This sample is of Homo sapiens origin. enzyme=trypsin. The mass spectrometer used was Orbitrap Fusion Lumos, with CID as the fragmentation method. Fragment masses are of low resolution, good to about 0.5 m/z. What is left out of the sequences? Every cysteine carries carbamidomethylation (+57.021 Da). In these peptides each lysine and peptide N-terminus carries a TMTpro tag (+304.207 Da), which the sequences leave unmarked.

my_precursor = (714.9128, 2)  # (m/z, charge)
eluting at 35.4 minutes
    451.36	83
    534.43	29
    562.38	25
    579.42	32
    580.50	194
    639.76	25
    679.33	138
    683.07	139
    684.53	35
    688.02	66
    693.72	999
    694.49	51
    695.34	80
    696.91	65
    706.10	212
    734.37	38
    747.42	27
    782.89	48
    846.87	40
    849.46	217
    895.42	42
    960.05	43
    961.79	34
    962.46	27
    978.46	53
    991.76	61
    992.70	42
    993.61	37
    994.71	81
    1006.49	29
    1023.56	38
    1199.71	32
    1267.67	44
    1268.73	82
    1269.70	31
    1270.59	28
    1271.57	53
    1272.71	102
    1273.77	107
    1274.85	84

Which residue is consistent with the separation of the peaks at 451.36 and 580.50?
The residue mass of glutamate (E) is 129.04, which matches the gap of 129.14.

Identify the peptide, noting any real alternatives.
1. TQSLDEK [0.99]

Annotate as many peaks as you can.
- b5, 849.46
- precursor-H2O 2+, 706.10
- y2, 580.50
- y1, 451.36
- y3, 695.34
- b6, 978.46
- y5, 895.42
- y6, 1023.56
- b4, 734.37
- b2, 534.43
- y6-NH3, 1006.49
- y2-H2O, 562.38

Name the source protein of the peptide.
Proline-rich protein 11 (PRR11, Q96HE9), residues 240 to 246.

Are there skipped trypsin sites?
Count: 0.